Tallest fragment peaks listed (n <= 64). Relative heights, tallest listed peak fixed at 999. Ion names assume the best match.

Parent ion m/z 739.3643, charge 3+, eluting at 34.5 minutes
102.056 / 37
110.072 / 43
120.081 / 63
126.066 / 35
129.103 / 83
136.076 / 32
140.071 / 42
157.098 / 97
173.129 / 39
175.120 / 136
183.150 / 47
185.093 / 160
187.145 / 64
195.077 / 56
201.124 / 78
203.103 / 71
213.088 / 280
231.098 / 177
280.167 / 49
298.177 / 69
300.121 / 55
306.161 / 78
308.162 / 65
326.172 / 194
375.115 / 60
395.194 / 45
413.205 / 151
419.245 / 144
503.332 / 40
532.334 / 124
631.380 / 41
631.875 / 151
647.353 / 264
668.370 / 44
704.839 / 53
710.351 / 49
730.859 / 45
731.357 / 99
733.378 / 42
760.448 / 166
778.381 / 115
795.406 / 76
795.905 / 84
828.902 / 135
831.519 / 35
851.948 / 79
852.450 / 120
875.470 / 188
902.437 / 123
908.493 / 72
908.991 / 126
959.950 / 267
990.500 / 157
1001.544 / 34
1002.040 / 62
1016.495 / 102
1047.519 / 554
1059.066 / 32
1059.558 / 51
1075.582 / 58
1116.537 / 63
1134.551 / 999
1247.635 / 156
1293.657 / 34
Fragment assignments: 959.950 [y16 2+]; 326.172 [int(PID)]; 185.093 [b2]; 413.205 [b4]; 175.120 [y1]; 828.902 [y14 2+]; 902.437 [y15 2+]; 778.381 [y13 2+]; 1016.495 [y17 2+]; 157.098 [a2]; 298.177 [b3]; 120.081 [F immonium]; 1075.582 [y9]; 704.839 [y12 2+]; 710.351 [y18 3+]; 280.167 [b3-H2O]; 395.194 [b4-H2O]; 503.332 [y4]; 102.056 [E immonium]; 1293.657 [y11]
Candidate peptides:
  SPIDFTFDSMDEAEKSLKR, probability 0.99
PTMs: none; Monoisotopic mass: 2215.0467 Da; Share of listed intensity explained: 27%; Cleavages seen: 11 of 18; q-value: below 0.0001; Taxon: Nitratidesulfovibrio vulgaris; Residues the ladder does not order: S9-M10, D11-K15, S16-K18

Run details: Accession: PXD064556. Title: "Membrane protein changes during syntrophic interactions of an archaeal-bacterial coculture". The study's record names Nitratidesulfovibrio vulgaris str. Hildenborough and Methanococcus maripaludis S2. Recorded for this sample: material: whole cells; medium: CCMA medium, anaerobic, 37 °C; time: stationary phase. Proteolysis was carried out with trypsin. Fragmentation: HCD; instrument: Orbitrap Exploris 480.